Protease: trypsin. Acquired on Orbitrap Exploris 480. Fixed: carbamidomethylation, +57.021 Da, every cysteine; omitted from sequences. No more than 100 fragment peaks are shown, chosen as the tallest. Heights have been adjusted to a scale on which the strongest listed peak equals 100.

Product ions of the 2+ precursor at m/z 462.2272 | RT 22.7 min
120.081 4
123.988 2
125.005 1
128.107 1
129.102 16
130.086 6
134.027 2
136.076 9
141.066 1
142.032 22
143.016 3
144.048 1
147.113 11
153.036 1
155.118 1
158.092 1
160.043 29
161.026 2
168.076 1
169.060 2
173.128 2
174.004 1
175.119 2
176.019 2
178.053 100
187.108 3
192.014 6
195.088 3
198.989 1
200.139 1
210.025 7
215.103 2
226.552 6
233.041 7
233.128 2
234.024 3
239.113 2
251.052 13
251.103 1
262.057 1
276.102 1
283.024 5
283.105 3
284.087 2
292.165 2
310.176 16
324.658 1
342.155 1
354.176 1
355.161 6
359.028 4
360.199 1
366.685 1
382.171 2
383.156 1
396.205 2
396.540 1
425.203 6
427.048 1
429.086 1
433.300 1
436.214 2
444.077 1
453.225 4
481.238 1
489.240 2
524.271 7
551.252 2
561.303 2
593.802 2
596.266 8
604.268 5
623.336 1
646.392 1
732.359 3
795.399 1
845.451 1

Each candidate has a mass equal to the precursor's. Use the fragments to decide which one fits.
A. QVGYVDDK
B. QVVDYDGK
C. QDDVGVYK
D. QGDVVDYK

Select D (QGDVVDYK). Count of matched b and y ions: 2 for A, 2 for B, 3 for C and 5 for D.

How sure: firm, 99%
What each peak is:
129.102	y1-H2O
130.086	y1-NH3
136.076	immonium Y
147.113	y1
158.092	a2
168.076	b2-H2O
169.060	b2-NH3
283.105	b3-H2O
284.087	b3-NH3
292.165	y2-H2O
310.176	y2
382.171	b4-H2O
383.156	b4-NH3
425.203	y3
453.225	parent-H2O++
481.238	b5-H2O
524.271	y4
596.266	b6-H2O
623.336	y5